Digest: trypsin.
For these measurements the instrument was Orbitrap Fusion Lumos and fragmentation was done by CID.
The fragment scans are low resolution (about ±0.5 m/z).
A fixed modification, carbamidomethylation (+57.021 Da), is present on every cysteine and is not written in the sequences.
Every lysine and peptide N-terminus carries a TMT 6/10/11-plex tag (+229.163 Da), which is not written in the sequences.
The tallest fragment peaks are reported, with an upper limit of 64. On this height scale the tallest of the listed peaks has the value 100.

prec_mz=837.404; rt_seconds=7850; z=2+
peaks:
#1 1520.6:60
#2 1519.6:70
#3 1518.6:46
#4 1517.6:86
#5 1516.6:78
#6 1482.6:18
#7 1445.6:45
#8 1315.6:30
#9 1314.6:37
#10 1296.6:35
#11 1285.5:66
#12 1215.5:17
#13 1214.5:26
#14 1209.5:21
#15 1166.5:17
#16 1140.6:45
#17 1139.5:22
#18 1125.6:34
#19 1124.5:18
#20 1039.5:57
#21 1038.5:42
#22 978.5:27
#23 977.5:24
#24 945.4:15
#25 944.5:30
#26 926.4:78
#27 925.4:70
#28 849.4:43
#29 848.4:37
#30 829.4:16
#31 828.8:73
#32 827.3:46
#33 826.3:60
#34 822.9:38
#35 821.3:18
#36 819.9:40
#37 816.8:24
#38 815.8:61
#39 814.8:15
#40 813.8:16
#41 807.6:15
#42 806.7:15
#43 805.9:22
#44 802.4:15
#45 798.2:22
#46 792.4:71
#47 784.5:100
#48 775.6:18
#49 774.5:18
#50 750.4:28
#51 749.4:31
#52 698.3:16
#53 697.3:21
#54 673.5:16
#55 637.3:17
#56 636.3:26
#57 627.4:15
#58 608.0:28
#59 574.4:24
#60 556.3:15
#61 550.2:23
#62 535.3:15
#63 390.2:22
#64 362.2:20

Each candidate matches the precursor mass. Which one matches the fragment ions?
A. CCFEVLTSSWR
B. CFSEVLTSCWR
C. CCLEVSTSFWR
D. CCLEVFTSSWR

Pick A, CCFEVLTSSWR. Number of matched b and y ions: 13 for A, 2 for B, 6 for C and 8 for D.

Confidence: very strong
Peak labels: y4 = 535.3, y5 +T = 636.3, y6 +L = 749.4, y7 +V = 848.4, y8 +E = 977.5, y9 +F = 1124.5, b1 +C = 390.2, b2 +C = 550.2, b3 +F = 697.3, b4 +E = 826.3, b5 +V = 925.4, b6 +L = 1038.5, b7 +T = 1139.5, a1 = 362.2, a4 = 798.2